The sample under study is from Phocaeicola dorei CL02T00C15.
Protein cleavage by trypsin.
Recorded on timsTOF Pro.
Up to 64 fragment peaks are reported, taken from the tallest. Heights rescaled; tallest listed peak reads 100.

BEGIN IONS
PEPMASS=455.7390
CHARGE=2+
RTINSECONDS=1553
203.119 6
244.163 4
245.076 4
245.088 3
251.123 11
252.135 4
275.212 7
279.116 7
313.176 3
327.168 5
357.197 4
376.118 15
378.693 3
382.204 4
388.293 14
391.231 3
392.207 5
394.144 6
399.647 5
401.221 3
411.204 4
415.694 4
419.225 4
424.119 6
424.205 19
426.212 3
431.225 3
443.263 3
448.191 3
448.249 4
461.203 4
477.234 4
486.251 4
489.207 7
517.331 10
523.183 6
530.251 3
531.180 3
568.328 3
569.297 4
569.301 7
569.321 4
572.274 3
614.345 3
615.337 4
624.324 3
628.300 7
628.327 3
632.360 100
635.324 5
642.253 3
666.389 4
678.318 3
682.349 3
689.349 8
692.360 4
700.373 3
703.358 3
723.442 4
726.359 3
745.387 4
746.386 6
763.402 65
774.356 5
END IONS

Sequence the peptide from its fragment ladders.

Precursor record: m/z 455.7390 | charge 2+ | neutral mass 909.463 Da.

y series from the C-terminal end, starting value H2O + H+ (19.018):
y2 275.212: +256.194 = a mass that would fit K + K
y3 388.293: +113.081 = L/I
y4 517.331: +129.038 = E
y5 632.360: +115.029 = D
y6 763.402: +131.042 = M
From the last y ion up to MH+: 147.07 = F

b ladder (N-terminus first), start = proton (1.007):
b2 279.116: +278.109 = a gap that could be D + Y, or F + M
b3 394.144: +115.028 = D
b4 523.183: +129.039 = E
What is left from the last b ion to MH+ less water: 369.28 = unidentified residues

These singly charged ions give only part of the sequence: FMDEL[gap 256.194]. L = Leu or Ile.

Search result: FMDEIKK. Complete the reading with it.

Gap 256.194 -> KK (256.190)
Its calculated mass is 909.463 Da, and the precursor gives 909.463.

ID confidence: 99%
Peaks accounted for: 275.212 is y2 | 388.293 is y3 | 517.331 is y4 | 632.360 is y5 | 763.402 is y6 | 382.204 is y6++ | 279.116 is b2 | 394.144 is b3 | 523.183 is b4 | 614.345 is y5-H2O | 615.337 is y5-NH3 | 745.387 is y6-H2O | 746.386 is y6-NH3 | 251.123 is a2 | 245.076 is DE internal | 376.118 is MDE internal